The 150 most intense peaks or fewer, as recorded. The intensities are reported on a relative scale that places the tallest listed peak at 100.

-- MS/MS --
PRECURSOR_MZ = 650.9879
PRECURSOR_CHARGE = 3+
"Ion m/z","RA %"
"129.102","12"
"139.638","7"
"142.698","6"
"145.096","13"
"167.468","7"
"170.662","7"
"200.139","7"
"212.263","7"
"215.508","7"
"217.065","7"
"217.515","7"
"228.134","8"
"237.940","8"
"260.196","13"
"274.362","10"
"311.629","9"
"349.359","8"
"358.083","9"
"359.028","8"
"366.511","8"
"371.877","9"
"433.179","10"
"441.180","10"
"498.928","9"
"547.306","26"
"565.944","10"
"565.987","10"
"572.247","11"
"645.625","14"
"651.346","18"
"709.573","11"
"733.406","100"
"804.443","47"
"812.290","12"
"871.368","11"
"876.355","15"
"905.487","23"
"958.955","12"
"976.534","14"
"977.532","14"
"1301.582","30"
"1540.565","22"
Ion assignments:
260.196 y2
547.306 y5
733.406 y7
804.443 y8
905.487 y9
976.534 y10
876.355 b8
129.102 y1-H2O
200.139 int. IN-CO
228.134 int. IN
977.532 y10 isotope
Match: SSINTDEEVATASVASEIK 90%
Precursor mass error: -0.6 ppm
Matched intensity: 46%
Bonds covered: 7 of 18
Measured neutral mass: 1949.942 Da
Order not fixed by the main ion series: S1-E8, S13-V14, A15-E17, I18-K19

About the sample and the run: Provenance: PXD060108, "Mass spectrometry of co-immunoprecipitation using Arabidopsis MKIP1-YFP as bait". In terms of species, the sample is from Arabidopsis thaliana. Recorded for this sample: strain: Col-0; extract: anti-YFP co-immunoprecipitate. Peptides were produced with trypsin as the protease. Measurements were performed with Q Exactive as the instrument. Processing: isotope clusters collapsed and converted to charge 1; other peaks left as measured.